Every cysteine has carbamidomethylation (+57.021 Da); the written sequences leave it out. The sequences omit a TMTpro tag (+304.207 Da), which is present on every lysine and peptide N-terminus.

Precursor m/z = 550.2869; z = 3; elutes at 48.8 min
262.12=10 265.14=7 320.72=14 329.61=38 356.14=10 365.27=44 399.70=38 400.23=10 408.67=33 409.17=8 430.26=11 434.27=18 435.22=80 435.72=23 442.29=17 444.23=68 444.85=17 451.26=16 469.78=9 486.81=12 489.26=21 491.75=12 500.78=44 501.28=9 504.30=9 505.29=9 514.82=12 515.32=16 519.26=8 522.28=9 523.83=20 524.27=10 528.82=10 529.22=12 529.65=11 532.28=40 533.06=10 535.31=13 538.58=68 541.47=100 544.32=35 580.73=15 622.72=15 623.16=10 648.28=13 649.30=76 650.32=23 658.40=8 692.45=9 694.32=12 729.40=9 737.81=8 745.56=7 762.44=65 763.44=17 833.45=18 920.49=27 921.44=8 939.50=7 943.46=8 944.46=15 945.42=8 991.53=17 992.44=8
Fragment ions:
* 262.12 = y2+
* 489.26 = y4+
* 649.30 = y5+
* 762.44 = y6+
* 833.45 = y7+
* 920.49 = y8+
* 991.53 = y9+
* 442.29 = b1+
* 529.22 = b2+
* 265.14 = b2++
* 658.40 = b3+
* 329.61 = b3++
* 729.40 = b4+
* 365.27 = b4++
* 444.23 = b6++
* 500.78 = b7++
* 580.73 = b8++
* 694.32 = b10++
* 737.81 = b11++
* 435.22 = b6-H2O++
* 491.75 = b7-H2O++
* 544.32 = prec-H2O+++
* 650.32 = y5+ M+1
* 763.44 = y6+ M+1
* 921.44 = y8+ M+1
* 992.44 = y9+ M+1
What it could be: {"HSEASALCNLSR": "confident"}
Chemical formula: C61[13C]7H114N20[15N]2O23S | Calculated mass: 1647.8323 Da | Precursor mass error: +4.0 ppm | Bond coverage: 10 of 11 | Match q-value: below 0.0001 | Source protein: OmpR/PhoB-type domain-containing protein (KY5_3514, A0A291QA76) | Taxon: Streptomyces formicae

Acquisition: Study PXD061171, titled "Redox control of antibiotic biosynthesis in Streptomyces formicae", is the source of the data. Taxonomy: Streptomyces formicae. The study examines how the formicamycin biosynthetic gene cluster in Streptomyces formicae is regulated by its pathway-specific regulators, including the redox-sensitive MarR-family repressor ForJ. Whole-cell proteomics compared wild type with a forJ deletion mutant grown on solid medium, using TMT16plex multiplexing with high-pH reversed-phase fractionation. Cleavage enzyme: trypsin. Peptides were fragmented with CID and the spectra were recorded on Orbitrap Eclipse. Fragment tolerance: 0.5 m/z.